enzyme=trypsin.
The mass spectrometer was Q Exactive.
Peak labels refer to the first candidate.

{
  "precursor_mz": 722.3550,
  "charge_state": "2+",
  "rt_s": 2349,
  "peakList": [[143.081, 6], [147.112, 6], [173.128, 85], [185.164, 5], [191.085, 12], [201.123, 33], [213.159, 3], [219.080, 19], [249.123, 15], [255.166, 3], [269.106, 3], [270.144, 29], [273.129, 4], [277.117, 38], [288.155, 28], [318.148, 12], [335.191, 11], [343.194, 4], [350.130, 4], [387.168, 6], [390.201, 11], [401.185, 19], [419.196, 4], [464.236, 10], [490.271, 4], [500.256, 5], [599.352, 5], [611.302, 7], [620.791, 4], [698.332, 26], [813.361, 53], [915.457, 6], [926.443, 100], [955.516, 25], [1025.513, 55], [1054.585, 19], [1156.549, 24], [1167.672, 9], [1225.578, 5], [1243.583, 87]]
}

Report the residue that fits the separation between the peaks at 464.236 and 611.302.
It works out to 147.066, which fits phenylalanine (F) (residue mass 147.068).

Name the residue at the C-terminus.
Lysine [K].

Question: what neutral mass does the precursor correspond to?
(m/z − 1.00728) × 2 = 1442.695 Da.

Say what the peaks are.
* 147.112 = y1 +K
* 335.191 = y3 +ST
* 464.236 = y4 +E
* 611.302 = y5 +F
* 698.332 = y6 +S
* 813.361 = y7 +D
* 926.443 = y8 +L
* 1025.513 = y9 +V
* 1156.549 = y10 +M
* 1243.583 = y11 +S
* 201.123 = b2 +SI
* 288.155 = b3 +S
* 419.196 = b4 +M
* 1225.578 = y11-H2O
* 270.144 = b3-H2O
* 401.185 = b4-H2O
* 500.256 = b5-H2O
* 173.128 = a2
* 185.164 = internal VL-CO
* 191.085 = internal SM-CO
* 213.159 = internal VL
* 219.080 = internal SM
* 249.123 = internal FE-CO
* 277.117 = internal FE
* 318.148 = internal SMV

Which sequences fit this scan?
1. SISMVLDSFESTK | 99%

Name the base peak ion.
m/z 926.443 is due to y8, that is, the last 8 residues (LDSFESTK), charge 1+.

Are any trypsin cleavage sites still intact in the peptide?
No site was missed.